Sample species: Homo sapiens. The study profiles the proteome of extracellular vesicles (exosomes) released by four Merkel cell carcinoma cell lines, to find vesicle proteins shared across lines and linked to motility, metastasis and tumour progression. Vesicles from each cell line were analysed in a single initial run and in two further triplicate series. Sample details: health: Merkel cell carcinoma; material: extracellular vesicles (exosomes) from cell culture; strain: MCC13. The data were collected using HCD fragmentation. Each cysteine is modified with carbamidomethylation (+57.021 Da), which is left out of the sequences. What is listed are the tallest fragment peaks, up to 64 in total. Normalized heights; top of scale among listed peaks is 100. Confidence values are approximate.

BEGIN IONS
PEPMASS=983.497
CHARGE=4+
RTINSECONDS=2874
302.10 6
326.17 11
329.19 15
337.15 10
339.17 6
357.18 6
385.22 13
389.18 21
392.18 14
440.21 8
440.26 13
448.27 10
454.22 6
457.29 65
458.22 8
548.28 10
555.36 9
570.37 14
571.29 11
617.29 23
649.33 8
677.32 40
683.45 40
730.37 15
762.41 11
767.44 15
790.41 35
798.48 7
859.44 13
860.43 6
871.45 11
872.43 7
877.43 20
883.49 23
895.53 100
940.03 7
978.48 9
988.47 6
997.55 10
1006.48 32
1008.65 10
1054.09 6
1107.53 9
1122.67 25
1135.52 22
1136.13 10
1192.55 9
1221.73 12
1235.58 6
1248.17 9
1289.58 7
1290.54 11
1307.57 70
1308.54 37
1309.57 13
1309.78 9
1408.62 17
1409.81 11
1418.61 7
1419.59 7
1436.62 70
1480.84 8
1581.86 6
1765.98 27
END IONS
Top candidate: RVEYELSEEGDEPQYLDLPSTATSVNIPDLLPGRK
Match probability: 99%
Modified residues: none; Calculated mass: 3929.9535 Da; Matched intensity: 80%; Bond coverage: 23 of 34; Protein's organism: Homo sapiens; Precursor neutral mass: 3929.959 Da
Ion assignments: 302.10 int EGD, 326.17 int DLP, 339.17 b5²⁺, 357.18 int PSTA, 385.22 b3, 389.18 int PQY, 392.18 int VEY, 440.26 y4-NH3, 448.27 y8²⁺, 457.29 y4, 548.28 b4, 570.37 y5, 617.29 int PQYLD, 649.33 a5, 677.32 b5, 683.45 y6, 730.37 int PQYLDL, 762.41 a6, 790.41 b6, 798.48 y7, 877.43 b7, 883.49 y17²⁺, 895.53 y8, 940.03 y18²⁺, 978.48 a8, 988.47 b8-H2O, 997.55 y19²⁺, 1006.48 b8, 1054.09 y20²⁺, 1107.53 a9, 1122.67 y10, 1135.52 b9, 1192.55 b10, 1221.73 y11, 1248.17 y23²⁺, 1290.54 b11-NH3, 1307.57 b11, 1408.62 a12, 1409.81 y13, 1418.61 b12-H2O, 1419.59 b12-NH3, 1436.62 b12, 1480.84 y14, 1765.98 y17